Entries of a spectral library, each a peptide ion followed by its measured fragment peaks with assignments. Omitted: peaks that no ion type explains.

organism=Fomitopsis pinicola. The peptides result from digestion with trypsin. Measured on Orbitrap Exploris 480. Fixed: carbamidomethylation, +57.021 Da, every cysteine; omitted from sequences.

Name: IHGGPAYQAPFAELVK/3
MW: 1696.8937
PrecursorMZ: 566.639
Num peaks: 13
120.081 78 imm. F
129.103 51 y1-H2O
136.076 100 imm. Y
147.113 25 y1
308.174 15 b3
348.679 13 b7++
533.283 53 b6
561.284 16 b11-H2O++
696.345 27 b7
706.416 27 y6
784.389 32 y15-NH3++
803.465 52 y7
824.406 14 b8
P(correct): 0.99

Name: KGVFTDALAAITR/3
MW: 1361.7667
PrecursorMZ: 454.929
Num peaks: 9
120.081 84 imm. F
175.119 33 y1
259.138 28 y2-NH3
389.249 35 y3
460.287 62 y4
531.327 100 y5
648.331 43 b6
719.370 30 b7
832.461 30 b8
P(correct): 0.99

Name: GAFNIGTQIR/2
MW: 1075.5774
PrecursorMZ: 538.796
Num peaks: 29
120.081 100 imm. F
129.066 6 b2
143.118 2 IG-CO internal
158.093 4 y1-NH3
171.114 3 IG internal
175.119 20 y1
200.139 8 NI-CO internal
219.113 3 AF internal
228.134 3 NI internal
234.122 3 FN-CO internal
242.151 3 QI internal
262.119 25 FN internal
271.176 3 y2-NH3
276.136 6 b3
287.134 3 GTQ internal
288.204 3 y2
390.175 6 b4
416.259 4 y3
466.256 3 y8-NH3++
486.238 3 b5-NH3
517.309 10 y4
556.321 5 y5-H2O
557.307 4 y5-NH3
574.330 88 y5
687.413 27 y6
784.435 7 y7-NH3
801.457 31 y7
885.436 3 b9-NH3
948.524 8 y8
P(correct): 0.99